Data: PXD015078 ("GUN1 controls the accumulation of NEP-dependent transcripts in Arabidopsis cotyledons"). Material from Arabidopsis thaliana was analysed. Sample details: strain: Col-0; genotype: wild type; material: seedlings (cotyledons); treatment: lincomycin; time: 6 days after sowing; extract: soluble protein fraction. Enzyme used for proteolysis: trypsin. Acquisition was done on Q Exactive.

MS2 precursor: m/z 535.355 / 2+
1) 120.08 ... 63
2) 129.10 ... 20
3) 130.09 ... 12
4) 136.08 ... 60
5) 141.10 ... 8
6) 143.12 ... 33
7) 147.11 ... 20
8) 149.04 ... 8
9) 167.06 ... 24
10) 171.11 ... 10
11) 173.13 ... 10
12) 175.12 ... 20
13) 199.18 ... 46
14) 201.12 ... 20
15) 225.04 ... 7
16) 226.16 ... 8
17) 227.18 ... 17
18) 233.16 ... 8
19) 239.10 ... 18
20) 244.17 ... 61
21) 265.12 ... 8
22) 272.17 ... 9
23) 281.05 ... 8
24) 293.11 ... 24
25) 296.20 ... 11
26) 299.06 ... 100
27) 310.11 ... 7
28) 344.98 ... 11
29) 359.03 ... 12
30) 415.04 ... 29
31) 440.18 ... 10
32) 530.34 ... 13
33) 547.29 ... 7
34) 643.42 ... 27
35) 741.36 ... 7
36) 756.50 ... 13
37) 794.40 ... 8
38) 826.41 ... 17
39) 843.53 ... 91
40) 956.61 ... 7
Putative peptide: LLSLLELIR
Estimated confidence: 99%
Runners-up: n/a
Modifications: none | Calculated monoisotopic mass: 1068.6907 Da | Cleavages seen: 6 of 8 | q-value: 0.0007 | Precursor neutral mass: 1068.695 Da | Residues whose order the peaks leave open: E6-I8
Peak identities:
mz,ion
175.12,y1
530.34,y4
643.42,y5
756.50,y6
843.53,y7
956.61,y8
227.18,b2
296.20,b3-H2O
199.18,a2